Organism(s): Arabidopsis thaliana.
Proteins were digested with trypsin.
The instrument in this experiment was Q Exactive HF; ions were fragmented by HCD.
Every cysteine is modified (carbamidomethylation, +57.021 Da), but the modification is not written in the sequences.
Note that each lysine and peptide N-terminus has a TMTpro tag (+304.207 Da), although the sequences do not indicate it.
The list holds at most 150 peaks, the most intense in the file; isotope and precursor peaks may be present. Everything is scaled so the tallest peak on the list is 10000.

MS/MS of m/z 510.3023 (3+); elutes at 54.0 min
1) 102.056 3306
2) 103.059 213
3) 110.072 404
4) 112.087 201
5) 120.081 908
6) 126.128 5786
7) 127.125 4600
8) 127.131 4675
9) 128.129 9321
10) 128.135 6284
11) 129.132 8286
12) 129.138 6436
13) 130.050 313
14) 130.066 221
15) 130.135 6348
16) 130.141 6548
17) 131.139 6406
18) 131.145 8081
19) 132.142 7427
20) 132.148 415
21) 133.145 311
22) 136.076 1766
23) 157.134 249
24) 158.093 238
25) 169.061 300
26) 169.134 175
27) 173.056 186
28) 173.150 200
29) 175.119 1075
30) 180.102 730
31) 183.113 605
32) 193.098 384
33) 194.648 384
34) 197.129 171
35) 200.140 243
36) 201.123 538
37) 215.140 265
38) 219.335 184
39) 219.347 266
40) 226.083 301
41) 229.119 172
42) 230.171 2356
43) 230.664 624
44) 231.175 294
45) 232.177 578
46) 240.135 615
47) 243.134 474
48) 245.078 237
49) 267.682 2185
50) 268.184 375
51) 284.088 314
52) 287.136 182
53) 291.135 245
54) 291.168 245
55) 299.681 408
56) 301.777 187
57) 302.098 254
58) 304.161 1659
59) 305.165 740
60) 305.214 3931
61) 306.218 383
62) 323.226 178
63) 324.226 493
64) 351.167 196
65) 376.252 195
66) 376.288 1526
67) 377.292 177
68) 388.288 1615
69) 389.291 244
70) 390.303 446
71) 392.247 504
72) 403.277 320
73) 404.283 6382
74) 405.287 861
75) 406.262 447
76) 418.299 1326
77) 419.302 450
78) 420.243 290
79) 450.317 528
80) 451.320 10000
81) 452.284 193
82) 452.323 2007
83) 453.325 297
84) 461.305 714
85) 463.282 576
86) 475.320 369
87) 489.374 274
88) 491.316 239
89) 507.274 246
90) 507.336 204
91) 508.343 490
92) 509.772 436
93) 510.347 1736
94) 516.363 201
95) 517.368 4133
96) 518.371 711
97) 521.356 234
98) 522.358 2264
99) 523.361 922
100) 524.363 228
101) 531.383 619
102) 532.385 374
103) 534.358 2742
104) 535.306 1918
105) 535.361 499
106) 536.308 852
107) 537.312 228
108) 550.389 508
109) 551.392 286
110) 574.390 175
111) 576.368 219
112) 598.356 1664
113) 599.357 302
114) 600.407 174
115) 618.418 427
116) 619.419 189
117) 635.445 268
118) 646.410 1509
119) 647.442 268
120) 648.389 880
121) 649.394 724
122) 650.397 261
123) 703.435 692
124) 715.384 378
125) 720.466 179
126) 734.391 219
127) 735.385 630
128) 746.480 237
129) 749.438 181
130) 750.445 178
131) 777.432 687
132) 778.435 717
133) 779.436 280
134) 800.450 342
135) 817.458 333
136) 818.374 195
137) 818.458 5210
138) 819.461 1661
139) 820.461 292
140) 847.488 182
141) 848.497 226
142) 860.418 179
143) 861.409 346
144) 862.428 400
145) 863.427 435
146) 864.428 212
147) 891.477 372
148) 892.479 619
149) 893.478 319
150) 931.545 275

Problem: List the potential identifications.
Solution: VIEGDLM[Oxidation]K (very likely)

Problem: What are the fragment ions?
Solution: 451.320 -> y1, 598.356 -> y2, 299.681 -> y2^2+, 404.283 -> b1, 517.368 -> b2, 646.410 -> b3, 703.435 -> b4, 818.458 -> b5, 931.545 -> b6, 534.358 -> y2-CH4SO, 267.682 -> y2-CH4SO^2+, 291.168 -> y2-NH3^2+, 647.442 -> y3-CH4SO, 800.450 -> b5-H2O, 376.288 -> a1, 489.374 -> a2, 618.418 -> a3, 284.088 -> internal EGD-H2O, 302.098 -> internal EGD, 102.056 -> imm E, 305.214 -> intact tag, 126.128 -> tag reporter, 127.125 -> tag reporter, 127.131 -> tag reporter, 128.129 -> tag reporter, 128.135 -> tag reporter, 129.132 -> tag reporter, 129.138 -> tag reporter, 130.135 -> tag reporter, 130.141 -> tag reporter, 131.139 -> tag reporter, 131.145 -> tag reporter, 132.142 -> tag reporter, 132.148 -> tag reporter, 133.145 -> tag reporter, 103.059 -> imm E isotope, 268.184 -> y2-CH4SO^2+ isotope, 306.218 -> intact tag isotope, 377.292 -> a1 isotope, 405.287 -> b1 isotope, 452.323 -> y1 isotope, 453.325 -> y1 2nd isotope, 518.371 -> b2 isotope, 535.361 -> y2-CH4SO isotope, 599.357 -> y2 isotope, 619.419 -> a3 isotope, 819.461 -> b5 isotope, 820.461 -> b5 2nd isotope

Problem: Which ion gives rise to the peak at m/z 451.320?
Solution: The ion y1 accounts for m/z 451.320: the last residue (K), charge 1+.

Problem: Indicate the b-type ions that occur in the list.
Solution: b1, b2, b3, b4, b5 and b6.

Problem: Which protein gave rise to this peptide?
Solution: MLP-like protein 28 (MLP28, Q9SSK9), residues 106 to 113 (other genes whose proteins hold it: 8).

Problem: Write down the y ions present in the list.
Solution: y1 and y2.